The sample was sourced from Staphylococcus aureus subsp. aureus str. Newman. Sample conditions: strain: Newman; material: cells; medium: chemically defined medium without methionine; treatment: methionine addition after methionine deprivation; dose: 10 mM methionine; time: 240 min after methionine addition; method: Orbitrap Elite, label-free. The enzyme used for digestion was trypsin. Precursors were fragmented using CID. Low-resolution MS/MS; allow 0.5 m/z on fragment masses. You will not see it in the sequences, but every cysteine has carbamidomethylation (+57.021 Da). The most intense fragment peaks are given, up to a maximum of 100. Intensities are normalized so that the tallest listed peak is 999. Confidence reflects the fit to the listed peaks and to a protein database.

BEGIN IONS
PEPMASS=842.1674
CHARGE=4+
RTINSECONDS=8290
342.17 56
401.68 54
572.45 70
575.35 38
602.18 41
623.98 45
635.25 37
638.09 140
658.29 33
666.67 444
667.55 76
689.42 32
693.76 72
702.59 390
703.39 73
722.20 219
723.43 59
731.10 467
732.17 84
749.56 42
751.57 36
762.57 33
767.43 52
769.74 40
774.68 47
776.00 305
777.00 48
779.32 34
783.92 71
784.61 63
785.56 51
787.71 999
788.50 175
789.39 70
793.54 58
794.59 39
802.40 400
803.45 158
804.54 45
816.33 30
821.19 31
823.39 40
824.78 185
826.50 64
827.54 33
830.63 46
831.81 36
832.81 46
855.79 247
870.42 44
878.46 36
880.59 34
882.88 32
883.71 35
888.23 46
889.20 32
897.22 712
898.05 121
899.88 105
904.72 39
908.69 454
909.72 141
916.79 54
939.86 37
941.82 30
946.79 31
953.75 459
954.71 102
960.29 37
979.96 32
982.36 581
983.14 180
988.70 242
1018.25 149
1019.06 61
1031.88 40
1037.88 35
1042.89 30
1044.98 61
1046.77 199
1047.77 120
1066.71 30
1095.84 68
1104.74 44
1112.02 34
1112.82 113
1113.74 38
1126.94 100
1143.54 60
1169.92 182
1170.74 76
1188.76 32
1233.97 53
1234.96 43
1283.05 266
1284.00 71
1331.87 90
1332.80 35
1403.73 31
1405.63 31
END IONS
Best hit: SHHNVGGLPEDMEFELIEPINTLFKDEVR - almost certain, 99%
Molecular formula: C149H229N39O48S | Theoretical neutral mass: 3364.6398 Da | Intensity explained: 53% | Taxon: Staphylococcus aureus | Order taken from the database: S1-V5, P9-E10, E15-L16, P19-L23, F24-D26, E27-R29
Peak identities: 575.35 b5; 638.09 b12 2+; 666.67 y11 2+; 689.42 b7; 702.59 b13 2+; 731.10 y12 2+; 776.00 b14 2+; 793.54 y6; 802.40 b8; 803.45 b8 isotope; 855.79 y21 3+; 897.22 b16 2+; 908.69 y15 2+; 953.75 b17 2+; 982.36 y16 2+; 988.70 b26 3+; 1018.25 b18 2+; 1046.77 y17 2+; 1143.54 b11; 1169.92 y19 2+; 1283.05 y21 2+; 1331.87 y11; 1332.80 y11 isotope; 1403.73 b13